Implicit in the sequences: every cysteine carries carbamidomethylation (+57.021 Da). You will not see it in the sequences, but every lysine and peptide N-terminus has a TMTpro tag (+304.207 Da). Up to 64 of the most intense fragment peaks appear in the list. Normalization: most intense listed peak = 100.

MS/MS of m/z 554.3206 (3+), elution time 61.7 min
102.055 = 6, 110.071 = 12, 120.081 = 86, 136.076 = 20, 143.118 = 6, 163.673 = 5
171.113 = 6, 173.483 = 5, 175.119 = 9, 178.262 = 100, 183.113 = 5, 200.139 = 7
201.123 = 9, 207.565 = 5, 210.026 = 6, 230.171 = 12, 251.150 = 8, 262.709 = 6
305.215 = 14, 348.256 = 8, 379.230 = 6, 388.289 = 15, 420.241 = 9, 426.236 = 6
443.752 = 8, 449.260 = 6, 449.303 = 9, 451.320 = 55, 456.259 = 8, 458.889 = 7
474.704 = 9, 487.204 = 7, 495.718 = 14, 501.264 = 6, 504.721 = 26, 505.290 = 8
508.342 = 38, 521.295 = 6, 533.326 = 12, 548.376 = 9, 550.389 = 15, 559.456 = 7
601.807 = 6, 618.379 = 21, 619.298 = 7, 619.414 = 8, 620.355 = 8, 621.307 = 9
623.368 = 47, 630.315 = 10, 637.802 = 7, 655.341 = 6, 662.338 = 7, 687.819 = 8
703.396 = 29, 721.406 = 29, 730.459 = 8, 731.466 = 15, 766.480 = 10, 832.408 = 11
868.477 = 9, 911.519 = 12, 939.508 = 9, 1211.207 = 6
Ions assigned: 120.08 F immonium, 451.32 y1, 623.37 y3, 508.34 y2, 721.41 b4, 703.40 b4-H2O, 305.22 tag ion, 533.33 b2, 911.52 a6, 939.51 b6, 420.24 b1, 868.48 b5, 620.36 b3, 521.30 y7++
Best candidate: N[Deamidated]LSTFAVDGK (0.99)
Formula: C62[13C]14H123N13[15N]4O23
Calculated monoisotopic mass: 1659.9329 Da
Precursor error: +4.3 ppm
Share of listed intensity explained: 40%
Bonds covered: 9 of 9
Protein match: Glutamine amidotransferase-like class 1 domain-containing protein 3, mitochondrial (Gatd3, Q9D172)
Position in protein: 140-149
Species: Mus musculus
Measured neutral mass: 1659.940 Da
Order not fixed by the main ion series: none

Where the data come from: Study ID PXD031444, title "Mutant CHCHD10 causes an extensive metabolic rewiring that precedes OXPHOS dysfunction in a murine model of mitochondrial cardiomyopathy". This one is from Mus musculus. Proteins were proteolysed with trypsin. Instrument: Orbitrap Fusion Lumos; fragmentation: HCD.